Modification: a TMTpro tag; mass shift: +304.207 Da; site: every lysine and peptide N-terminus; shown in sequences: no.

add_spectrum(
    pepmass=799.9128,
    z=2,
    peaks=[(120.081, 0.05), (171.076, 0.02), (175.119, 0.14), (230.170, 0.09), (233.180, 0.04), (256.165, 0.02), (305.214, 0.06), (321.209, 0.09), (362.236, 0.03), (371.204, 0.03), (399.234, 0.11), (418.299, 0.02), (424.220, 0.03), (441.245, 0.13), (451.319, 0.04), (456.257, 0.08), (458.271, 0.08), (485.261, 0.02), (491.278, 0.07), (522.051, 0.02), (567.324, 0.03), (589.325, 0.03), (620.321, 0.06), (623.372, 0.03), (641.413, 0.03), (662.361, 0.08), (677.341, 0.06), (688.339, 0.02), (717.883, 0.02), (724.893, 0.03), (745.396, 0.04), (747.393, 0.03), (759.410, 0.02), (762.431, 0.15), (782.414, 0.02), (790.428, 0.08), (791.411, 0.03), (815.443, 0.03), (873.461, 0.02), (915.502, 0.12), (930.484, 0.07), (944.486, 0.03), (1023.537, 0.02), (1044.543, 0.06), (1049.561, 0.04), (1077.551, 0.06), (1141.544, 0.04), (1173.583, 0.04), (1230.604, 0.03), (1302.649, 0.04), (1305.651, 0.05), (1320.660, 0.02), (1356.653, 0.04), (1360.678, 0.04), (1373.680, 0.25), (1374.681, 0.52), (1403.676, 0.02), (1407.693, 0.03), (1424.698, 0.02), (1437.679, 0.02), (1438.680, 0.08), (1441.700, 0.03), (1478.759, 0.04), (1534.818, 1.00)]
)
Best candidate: GEEGIM(+15.99)GFP(+15.99)GIR
Assignment confidence: 0.70
Competing matches: something else, probability 0.30
Measured neutral mass: 1597.811 Da
Identified fragments:
175.119: y1
458.271: y4
662.361: y6
362.236: b1
491.278: b2
620.321: b3
677.341: b4
790.428: b5
1141.544: b8
1424.698: b11
441.245: y4-NH3
745.396: y7-CH4SO
915.502: y9-CH4SO
1044.543: y10-CH4SO
1173.583: y11-CH4SO
873.461: b6-CH4SO
930.484: b7-CH4SO
1077.551: b8-CH4SO
762.431: a5
120.081: immonium F
305.214: whole tag

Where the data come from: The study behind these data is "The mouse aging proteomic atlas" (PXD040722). The sample was taken from Mus musculus. Sample conditions: strain: C57BL/6J; genotype: wild type; mixed in run: ages 6, 15, 24 and 30 months. Enzyme used for proteolysis: trypsin. Spectrometer: Orbitrap Fusion Lumos.